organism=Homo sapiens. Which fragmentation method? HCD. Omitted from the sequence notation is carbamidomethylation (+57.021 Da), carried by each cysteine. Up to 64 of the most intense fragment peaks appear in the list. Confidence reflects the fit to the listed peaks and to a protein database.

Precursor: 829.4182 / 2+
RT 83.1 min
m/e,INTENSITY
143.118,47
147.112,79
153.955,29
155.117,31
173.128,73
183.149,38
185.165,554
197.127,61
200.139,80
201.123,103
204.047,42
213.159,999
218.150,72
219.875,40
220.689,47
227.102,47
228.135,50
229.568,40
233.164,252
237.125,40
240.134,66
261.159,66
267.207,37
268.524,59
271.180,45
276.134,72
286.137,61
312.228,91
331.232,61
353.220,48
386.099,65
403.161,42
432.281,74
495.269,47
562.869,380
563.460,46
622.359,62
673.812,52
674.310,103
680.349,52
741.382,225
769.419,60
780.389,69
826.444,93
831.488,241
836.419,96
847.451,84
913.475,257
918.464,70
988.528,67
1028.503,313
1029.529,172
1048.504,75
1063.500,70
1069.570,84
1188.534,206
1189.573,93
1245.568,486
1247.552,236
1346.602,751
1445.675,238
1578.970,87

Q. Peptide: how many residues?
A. 16 residues in total.

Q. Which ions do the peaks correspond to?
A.
y1 147.112
a2 185.165
y2-H2O 200.139
y2-NH3 201.123
b2 213.159
y2 218.150
b3 312.228
y3 331.232
y6 622.359
y7 769.419
y8 826.444
y9 913.475
y10 1028.503
y11 1188.534
y13 1346.602
y14 1445.675

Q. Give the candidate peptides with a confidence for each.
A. VLVTGCDSGFGFSLAK
Certainty: very high

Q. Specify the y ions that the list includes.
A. y1, y2, y3, y6, y7, y8, y9, y10, y11, y13 and y14.

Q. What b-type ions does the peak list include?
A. b2 and b3.